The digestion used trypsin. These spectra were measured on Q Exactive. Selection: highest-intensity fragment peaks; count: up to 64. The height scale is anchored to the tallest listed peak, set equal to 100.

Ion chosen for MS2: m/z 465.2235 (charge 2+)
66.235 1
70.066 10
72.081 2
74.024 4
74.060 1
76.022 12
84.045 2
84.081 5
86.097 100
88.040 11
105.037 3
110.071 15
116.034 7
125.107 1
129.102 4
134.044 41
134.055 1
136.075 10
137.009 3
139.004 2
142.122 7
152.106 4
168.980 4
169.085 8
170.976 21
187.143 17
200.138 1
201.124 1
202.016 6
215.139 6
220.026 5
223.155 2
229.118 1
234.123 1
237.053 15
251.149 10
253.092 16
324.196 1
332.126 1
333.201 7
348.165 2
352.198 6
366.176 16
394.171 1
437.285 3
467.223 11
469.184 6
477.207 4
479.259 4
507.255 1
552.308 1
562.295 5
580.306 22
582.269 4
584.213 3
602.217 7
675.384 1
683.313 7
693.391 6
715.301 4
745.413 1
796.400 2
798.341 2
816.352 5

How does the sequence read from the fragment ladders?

The precursor ion at m/z 465.2235 carries charge 2+, so its neutral mass is 928.432 Da.

y ladder (C-terminus first), start = water + proton (19.018):
y1 134.044: +115.026 = D
y2 237.053: +103.009 = C
y 602.217: +365.164 = a stretch of undetermined residues
y 715.301: +113.084 = L/I
y 816.352: +101.051 = T
From the end of the y ladder to the whole peptide (MH+): 113.09 = L/I

Series: b; read from: N-terminus; start: a proton (1.007):
b2 215.139: +214.132 = possibly L/I + T
b 580.306: +365.167 = a stretch of undetermined residues
b 693.391: +113.085 = L/I
b 796.400: +103.009 = C
Last b -> MH+ - H2O (whole peptide): 115.03 = D

Given the precursor mass, the b ion at 580.306 and the y ion at 602.217 break bonds that are 252.08 apart: possibly D + H

Putting the steps together: LTL{252.08}LCD. This is not a full sequence. L is written for L/I.

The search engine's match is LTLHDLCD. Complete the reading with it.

- HD: calculated 252.086, observed 252.08
Total: 928.432 Da calculated, 928.432 Da from the precursor.

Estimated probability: 99%
Ion assignments:
74.060 imm. T
86.097 imm. L/I
88.040 imm. D
110.071 imm. H
116.034 y1-H2O
134.044 y1
187.143 a2
201.124 internal-DL-CO
215.139 b2
223.155 internal-LH-CO
229.118 internal-DL
237.053 y2
251.149 internal-LH
253.092 internal-HD
332.126 y3-H2O
352.198 internal-TLH
366.176 internal-LHD
467.223 internal-TLHD
469.184 internal-HDLC
479.259 internal-LHDL
562.295 b5-H2O
580.306 b5
584.213 y5-H2O
602.217 y5
675.384 b6-H2O
693.391 b6
715.301 y6
796.400 b7
798.341 y7-H2O
816.352 y7